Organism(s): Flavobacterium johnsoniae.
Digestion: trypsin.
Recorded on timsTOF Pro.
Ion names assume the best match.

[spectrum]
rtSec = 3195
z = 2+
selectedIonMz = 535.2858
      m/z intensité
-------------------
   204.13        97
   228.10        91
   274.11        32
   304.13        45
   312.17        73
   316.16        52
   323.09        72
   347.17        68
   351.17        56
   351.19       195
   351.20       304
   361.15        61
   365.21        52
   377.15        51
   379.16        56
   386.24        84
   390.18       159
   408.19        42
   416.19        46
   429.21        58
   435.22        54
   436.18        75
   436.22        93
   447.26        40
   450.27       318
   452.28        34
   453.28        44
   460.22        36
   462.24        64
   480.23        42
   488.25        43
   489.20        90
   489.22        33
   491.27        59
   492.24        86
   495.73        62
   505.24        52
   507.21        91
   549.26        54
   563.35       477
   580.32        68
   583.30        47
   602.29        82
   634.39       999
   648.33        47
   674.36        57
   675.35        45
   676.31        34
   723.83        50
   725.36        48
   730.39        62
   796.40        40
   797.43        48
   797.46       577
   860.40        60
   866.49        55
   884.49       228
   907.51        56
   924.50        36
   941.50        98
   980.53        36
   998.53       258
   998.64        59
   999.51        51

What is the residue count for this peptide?
The peptide has 11 residues.

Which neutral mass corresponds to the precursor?
Multiplying (m/z − 1.00728) by 2 gives a neutral mass of 1068.557 Da.

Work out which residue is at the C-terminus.
Lysine, symbol K.

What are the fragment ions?
204.13 y(2) | 351.20 y(3) | 379.16 int GSYA | 408.19 a(5) | 435.22 int SYAI | 436.18 b(5) | 447.26 int YAIV | 450.27 y(4) | 489.20 b(6)-H2O | 563.35 y(5) | 602.29 b(7)-H2O | 634.39 y(6) | 797.46 y(7) | 866.49 y(8)-H2O | 884.49 y(8) | 941.50 y(9) | 980.53 y(10)-H2O | 998.53 y(10)

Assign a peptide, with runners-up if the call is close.
* AGGSYAIVFGK [firm, 99%]

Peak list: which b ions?
b5.

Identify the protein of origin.
Aconitate hydratase (BKM63_10900, A0A1J7BU63), residues 364 to 374; the same sequence is also encoded elsewhere (other genes: 1).

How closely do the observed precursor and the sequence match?
The theoretical m/z is 535.2875, which gives an error of -3.1 ppm.

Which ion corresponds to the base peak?
You are looking at y(6) at m/z 634.39, which corresponds to the last 6 residues (AIVFGK), charge 1+.